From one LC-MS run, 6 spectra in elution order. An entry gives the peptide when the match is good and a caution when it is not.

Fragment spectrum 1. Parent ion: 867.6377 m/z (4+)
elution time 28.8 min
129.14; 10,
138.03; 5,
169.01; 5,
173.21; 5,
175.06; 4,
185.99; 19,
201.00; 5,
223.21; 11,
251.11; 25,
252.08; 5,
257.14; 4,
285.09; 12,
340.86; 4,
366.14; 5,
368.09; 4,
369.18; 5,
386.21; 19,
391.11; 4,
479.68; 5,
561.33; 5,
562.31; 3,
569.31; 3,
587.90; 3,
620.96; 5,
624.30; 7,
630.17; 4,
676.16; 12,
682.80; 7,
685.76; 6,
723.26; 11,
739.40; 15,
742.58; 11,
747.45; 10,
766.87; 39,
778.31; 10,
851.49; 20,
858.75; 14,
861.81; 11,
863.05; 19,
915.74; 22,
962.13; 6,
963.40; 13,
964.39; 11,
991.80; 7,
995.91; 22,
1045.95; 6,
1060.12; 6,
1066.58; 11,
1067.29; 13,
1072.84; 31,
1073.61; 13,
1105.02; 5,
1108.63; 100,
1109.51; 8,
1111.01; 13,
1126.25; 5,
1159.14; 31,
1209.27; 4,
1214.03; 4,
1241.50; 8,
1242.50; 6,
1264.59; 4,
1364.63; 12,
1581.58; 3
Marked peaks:
- y1, 175.06
- y3, 391.11
- y5, 561.33
- y6, 676.16
- y7, 747.45
- y9, 963.40
- y11, 1241.50
- y24^3, 915.74
- y28^3, 1072.84
- b2, 251.11
- b6, 723.26
- b17^2, 991.80
- y14-18, 1581.58
- a2, 223.21
- precursor-18^4, 863.05
- y9 isotope, 964.39
- y11 isotope, 1242.50
First choice: HLTQQDTRPAEQSLDM(+15.99)DDKDYSEADGLSER isolated at M+1 (0.85); something unlisted (0.15)
PTMs: oxidation on M16 | Chemical formula: C140H220N42O59S | Intensity explained: 27% | Cleavages seen: 10 of 29

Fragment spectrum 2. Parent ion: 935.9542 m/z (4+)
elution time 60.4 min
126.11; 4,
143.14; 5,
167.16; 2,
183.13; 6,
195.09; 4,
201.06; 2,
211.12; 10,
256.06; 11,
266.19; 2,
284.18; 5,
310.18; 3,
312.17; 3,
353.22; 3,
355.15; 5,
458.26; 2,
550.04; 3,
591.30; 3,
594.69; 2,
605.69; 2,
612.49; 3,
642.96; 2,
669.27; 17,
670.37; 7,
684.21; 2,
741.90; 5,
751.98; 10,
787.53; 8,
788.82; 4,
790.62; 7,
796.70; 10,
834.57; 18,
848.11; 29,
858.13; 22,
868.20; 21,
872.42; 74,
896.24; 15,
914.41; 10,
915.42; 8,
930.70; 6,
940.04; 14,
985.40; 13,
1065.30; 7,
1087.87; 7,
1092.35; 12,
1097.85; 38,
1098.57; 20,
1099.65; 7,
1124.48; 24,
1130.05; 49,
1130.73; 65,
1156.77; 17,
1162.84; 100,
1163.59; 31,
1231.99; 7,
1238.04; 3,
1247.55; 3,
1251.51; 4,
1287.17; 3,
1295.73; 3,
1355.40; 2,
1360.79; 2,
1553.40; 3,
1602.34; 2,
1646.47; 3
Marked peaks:
- y2, 284.18
- y3, 355.15
- y7, 669.27
- y9, 914.41
- y10, 985.40
- y11, 1098.57
- y23^2, 1231.99
- y30^3, 1097.85
- y32^3, 1162.84
- b2, 143.14
- b3, 256.06
- b4, 353.22
- a12, 1251.51
- y7 isotope, 670.37
- y11 isotope, 1099.65
First choice: AAIPPPVYEEPDRPRS(+79.97)PTGPSNSFLANMGGTVAHK (0.50); AAIPPPVYEEPDRPRSPTGPS(+79.97)NSFLANMGGTVAHK (0.10); AAIPPPVYEEPDRPRSPTGPSNS(+79.97)FLANMGGTVAHK (0.10); AAIPPPVYEEPDRPRSPT(+79.97)GPSNSFLANMGGTVAHK (0.05); something unlisted (0.25)
The doubt is over which residue is modified.

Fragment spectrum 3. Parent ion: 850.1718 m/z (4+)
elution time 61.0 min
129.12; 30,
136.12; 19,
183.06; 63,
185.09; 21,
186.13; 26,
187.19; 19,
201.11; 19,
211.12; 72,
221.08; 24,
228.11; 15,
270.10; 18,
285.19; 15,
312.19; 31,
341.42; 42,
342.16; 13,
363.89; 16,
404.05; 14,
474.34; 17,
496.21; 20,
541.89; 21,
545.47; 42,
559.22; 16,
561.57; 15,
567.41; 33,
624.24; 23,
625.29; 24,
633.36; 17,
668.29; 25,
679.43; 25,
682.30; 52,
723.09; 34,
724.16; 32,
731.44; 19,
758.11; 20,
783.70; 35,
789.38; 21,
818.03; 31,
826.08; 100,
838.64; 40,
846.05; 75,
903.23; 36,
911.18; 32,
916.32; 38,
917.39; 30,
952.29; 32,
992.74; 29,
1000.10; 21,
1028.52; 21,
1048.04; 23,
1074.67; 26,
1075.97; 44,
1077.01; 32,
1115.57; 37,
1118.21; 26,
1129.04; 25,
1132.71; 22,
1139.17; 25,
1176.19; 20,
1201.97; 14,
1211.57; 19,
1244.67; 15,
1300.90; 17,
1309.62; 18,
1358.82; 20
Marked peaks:
- y4, 474.34
- y5, 545.47
- y6, 682.30
- y10^2, 541.89
- y12, 1300.90
- y14^2, 783.70
- y18^3, 679.43
- y19^2, 1075.97
- y20^2, 1132.71
- b2, 285.19
- b10^2, 624.24
- b23^2, 1358.82
- y2-18, 270.10
- b23-98^2, 1309.62
- precursor-98^4, 826.08
- precursor-18^4, 846.05
- Imm-Y, 136.12
First choice: KRSDS(+79.97)STYELDTIQQHQAFLSSLHASVLR (0.25); KRSDSS(+79.97)TYELDTIQQHQAFLSSLHASVLR (0.25); KRS(+79.97)DSSTYELDTIQQHQAFLSSLHASVLR (0.20); KRSDSSTY(+79.97)ELDTIQQHQAFLSSLHASVLR (0.10); something unlisted (0.20)
The doubt is over which residue is modified.

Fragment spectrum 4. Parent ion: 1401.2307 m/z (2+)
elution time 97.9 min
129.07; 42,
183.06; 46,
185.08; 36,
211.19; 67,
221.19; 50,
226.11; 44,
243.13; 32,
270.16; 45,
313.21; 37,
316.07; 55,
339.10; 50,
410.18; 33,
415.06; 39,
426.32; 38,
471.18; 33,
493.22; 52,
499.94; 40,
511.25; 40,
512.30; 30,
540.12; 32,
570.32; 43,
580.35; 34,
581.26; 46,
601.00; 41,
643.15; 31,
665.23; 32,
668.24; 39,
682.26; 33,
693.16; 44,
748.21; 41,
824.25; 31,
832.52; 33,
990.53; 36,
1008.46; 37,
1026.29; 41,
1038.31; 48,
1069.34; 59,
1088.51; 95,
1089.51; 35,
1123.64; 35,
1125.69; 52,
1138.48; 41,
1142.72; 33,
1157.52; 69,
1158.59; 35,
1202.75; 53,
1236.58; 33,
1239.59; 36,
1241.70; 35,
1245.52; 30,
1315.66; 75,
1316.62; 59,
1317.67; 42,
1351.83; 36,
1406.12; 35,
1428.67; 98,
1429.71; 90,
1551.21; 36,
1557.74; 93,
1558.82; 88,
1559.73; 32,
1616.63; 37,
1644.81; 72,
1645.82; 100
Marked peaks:
- y7, 748.21
- y11, 1157.52
- b2, 270.16
- b4, 471.18
- b5, 570.32
- b11, 1088.51
- b13, 1315.66
- b14, 1428.67
- b15, 1557.74
- b16, 1644.81
- a1, 129.07
- b11 isotope, 1089.51
- y11 isotope, 1158.59
- b13 isotope, 1316.62
- b14 isotope, 1429.71
- b15 isotope, 1558.82
First choice: RLSNVSSSGSINLLESPQLATLAEDVT (0.90)
PTMs: none | Chemical formula: C118H201N33O45 | Intensity explained: 34% | Cleavages seen: 9 of 26 | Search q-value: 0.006

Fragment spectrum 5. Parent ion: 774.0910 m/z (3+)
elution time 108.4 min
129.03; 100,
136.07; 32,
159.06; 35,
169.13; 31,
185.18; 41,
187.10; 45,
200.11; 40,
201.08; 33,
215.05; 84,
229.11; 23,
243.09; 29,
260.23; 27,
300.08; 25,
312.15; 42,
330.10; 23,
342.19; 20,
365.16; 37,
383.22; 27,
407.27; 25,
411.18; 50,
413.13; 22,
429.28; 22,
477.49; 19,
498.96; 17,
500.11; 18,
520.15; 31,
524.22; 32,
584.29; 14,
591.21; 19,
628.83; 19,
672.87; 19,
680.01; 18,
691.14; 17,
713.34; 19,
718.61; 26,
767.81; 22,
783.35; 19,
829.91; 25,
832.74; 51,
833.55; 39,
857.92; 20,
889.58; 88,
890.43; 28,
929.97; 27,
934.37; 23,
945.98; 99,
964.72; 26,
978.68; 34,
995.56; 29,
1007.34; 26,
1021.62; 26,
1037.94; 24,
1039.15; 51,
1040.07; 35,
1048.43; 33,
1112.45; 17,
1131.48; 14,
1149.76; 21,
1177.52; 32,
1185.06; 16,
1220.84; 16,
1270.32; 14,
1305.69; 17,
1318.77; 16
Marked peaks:
- y2, 260.23
- y3, 407.27
- y5, 591.21
- y9, 1048.43
- y10, 1177.52
- y11, 1305.69
- y12^2, 718.61
- y13^2, 783.35
- y14^2, 832.74
- y15^2, 889.58
- y16^2, 945.98
- y17^2, 995.56
- y18^2, 1039.15
- b2, 243.09
- b3, 330.10
- b4, 429.28
- y1-18, 129.03
- b3-18, 312.15
- b4-18, 411.18
- b5-18, 524.22
- b18-18^2, 1021.62
- a2, 215.05
- precursor-18^3, 767.81
First choice: ELSVLLVEMKEAQEEIAFLK isolated at M+1 (0.99)
PTMs: none | Chemical formula: C105H175N23O33S | Intensity explained: 48% | Cleavages seen: 13 of 19 | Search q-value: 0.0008

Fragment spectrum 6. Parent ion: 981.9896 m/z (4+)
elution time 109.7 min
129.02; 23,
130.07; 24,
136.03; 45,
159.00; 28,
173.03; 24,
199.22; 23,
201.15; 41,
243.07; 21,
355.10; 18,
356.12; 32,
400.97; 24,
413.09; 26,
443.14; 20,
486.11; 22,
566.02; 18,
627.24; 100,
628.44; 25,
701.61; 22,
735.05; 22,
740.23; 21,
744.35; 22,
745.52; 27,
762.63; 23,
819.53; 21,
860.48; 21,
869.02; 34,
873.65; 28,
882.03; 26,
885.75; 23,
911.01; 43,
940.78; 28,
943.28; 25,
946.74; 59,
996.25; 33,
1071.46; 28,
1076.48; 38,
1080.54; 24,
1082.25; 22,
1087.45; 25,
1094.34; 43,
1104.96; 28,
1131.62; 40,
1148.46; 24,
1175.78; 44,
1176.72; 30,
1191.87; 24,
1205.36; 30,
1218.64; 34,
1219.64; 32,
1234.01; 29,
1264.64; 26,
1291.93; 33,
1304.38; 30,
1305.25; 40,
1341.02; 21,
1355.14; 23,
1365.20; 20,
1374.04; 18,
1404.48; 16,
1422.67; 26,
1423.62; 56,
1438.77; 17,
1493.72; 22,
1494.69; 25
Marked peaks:
- y7, 885.75
- y12^2, 744.35
- y16^2, 946.74
- y17^2, 996.25
- y20^2, 1175.78
- y22^2, 1304.38
- b2, 201.15
- b7, 745.52
- b10, 1131.62
- b22^2, 1218.64
- b6-17, 627.24
- a2, 173.03
- Imm-W, 159.00
- b6-17 isotope, 628.44
First choice: SLISDKTAEWIAEEEDDVFVASRTTEDLFTVIHR isolated at M+2 (0.85); something unlisted (0.15)
PTMs: none | Chemical formula: C173H268N44O60 | Intensity explained: 28% | Cleavages seen: 9 of 33 | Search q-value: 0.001

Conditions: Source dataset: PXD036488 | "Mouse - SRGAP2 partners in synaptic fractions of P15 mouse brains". Sample organism: Mus musculus. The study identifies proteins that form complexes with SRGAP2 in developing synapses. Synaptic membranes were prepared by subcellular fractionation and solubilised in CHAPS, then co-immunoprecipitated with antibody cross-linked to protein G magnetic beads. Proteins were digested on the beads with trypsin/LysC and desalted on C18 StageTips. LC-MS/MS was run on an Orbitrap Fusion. Recorded for this sample: strain: Swiss; material: brain synaptic membrane fraction; time: postnatal day 15; extract: co-immunoprecipitation, on-bead tryptic digest. The digestion used trypsin. Fragmentation by HCD; spectra measured on Orbitrap Fusion. MS2 resolution: low (0.5 m/z tolerance).